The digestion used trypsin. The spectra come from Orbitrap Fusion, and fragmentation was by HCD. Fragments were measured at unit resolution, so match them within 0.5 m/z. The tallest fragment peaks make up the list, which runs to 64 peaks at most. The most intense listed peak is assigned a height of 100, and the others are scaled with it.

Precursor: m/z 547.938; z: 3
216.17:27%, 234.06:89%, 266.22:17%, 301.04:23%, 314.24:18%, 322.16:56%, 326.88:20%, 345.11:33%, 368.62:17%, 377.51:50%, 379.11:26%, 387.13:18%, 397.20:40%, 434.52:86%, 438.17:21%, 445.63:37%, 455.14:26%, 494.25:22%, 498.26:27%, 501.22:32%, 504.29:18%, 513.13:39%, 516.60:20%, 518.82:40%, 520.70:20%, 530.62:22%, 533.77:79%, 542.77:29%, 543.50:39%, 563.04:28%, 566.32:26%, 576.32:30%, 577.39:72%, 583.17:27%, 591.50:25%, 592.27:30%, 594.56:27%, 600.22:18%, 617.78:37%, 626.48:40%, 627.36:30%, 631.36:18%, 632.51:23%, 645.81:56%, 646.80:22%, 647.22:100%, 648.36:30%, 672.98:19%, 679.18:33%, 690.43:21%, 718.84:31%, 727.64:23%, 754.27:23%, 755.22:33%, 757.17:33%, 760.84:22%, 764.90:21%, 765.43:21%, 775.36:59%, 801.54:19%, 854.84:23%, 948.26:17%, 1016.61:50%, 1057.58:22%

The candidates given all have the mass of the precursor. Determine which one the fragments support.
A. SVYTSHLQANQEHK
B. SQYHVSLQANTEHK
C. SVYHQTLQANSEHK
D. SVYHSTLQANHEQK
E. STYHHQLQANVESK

E.

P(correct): 0.99
Labelled peaks: y6 at 647.22, y2 at 234.06, b7^2 at 434.52, b9^2 at 533.77, y10^2 at 577.39, y7 at 775.36, y11^2 at 645.81, y9 at 1016.61, y5 at 576.32, y6 iso1 at 648.36, b8^2 at 498.26, y2-H2O at 216.17, y12^2 at 727.64, b6 at 754.27, b11-H2O^2 at 631.36